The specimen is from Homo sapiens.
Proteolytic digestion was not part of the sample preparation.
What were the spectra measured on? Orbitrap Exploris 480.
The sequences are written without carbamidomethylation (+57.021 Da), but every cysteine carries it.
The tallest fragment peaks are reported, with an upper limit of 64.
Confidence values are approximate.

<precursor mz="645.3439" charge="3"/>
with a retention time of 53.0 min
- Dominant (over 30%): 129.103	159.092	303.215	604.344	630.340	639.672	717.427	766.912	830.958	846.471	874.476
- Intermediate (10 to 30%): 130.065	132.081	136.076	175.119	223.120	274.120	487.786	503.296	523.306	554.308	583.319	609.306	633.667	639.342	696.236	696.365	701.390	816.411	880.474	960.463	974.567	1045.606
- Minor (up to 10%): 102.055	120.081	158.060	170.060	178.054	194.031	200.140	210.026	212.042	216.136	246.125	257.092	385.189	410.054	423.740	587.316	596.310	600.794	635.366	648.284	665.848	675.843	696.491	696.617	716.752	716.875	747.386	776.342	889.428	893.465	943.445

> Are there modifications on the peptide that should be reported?
No, there is none to report.

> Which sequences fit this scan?
WSKMDQLAKELTAEKR
Match probability: 0.99

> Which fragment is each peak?
  175.119 y1
  303.215 y2
  503.296 y4
  604.344 y5
  717.427 y6
  846.471 y7
  423.740 y7^2+
  974.567 y8
  487.786 y8^2+
  1045.606 y9
  523.306 y9^2+
  701.390 y12^2+
  766.912 y13^2+
  830.958 y14^2+
  554.308 y14^3+
  874.476 y15^2+
  583.319 y15^3+
  274.120 b2
  648.284 b5
  776.342 b6
  889.428 b7
  960.463 b8
  609.306 b10^2+
  665.848 b11^2+
  816.411 b14^2+
  587.316 y5-NH3
  635.366 y11-NH3^2+
  385.189 b3-NH3
  943.445 b8-NH3
  600.794 b10-NH3^2+
  246.125 a2
  639.342 p-H2O^3+
  639.672 p-NH3^3+
  200.140 internal AK
  216.136 internal SK
  102.055 Imm-E
  159.092 Imm-W